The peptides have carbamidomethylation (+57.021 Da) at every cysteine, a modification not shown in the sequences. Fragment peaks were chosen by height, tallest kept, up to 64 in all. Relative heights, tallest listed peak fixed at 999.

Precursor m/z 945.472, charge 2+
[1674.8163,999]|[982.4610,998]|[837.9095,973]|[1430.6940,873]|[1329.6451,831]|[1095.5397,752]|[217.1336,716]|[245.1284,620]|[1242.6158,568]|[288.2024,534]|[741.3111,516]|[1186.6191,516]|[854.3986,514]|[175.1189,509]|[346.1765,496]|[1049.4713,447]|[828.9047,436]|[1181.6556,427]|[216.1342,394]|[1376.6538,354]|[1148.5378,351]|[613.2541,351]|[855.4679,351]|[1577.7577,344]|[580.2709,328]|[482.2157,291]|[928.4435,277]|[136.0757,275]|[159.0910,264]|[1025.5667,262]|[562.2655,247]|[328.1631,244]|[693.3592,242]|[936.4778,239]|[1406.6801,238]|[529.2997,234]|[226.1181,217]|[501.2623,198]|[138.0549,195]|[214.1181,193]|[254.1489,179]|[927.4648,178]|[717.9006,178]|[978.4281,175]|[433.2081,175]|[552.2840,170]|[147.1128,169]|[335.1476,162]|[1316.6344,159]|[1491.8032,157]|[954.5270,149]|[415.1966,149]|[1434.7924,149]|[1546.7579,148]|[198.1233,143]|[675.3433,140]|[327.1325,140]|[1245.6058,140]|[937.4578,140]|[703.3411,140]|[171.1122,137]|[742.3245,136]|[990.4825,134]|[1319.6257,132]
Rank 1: SKPFTSFIQLQMFCR
Conf.: firm, 99%
Lower-ranked matches: none
Modifications: only the fixed ones; Formula: C86H132N22O22S2; Calculated mass: 1888.9328 Da; Share of listed intensity explained: 58%; Cleavages seen: 13 of 14; Source protein: Elongation factor Tu (PSYICH_LOCUS1584, A0A9P0G7E2); Protein's organism: Psylliodes chrysocephalus; Residues whose order the peaks leave open: S1-K2
Labelled peaks: y1 175.1189, y2 335.1476, y3 482.2157, y4 613.2541, y5 741.3111, y6 854.3986, y7 982.4610, y8 1095.5397, y9 1242.6158, y10 1329.6451, y11 1430.6940, y12 1577.7577, y13 1674.8163, y13(2+) 837.9095, b2 216.1342, y13-H2O(2+) 828.9047, b2-H2O 198.1233, precursor-H2O(2+) 936.4778, internal PF-CO 217.1336, internal PF 245.1284, internal PFT-H2O 328.1631, internal PFT 346.1765, internal PFTS 433.2081, internal PFTSFI 693.3592

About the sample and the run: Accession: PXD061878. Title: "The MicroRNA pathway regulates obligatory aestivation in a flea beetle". In terms of species, the sample is from Psylliodes chrysocephalus. Conditions of this sample: material: whole body, adult females (pool of 4). Cleavage enzyme: trypsin. The peptide ions were fragmented by HCD; the mass spectrometer was Q Exactive.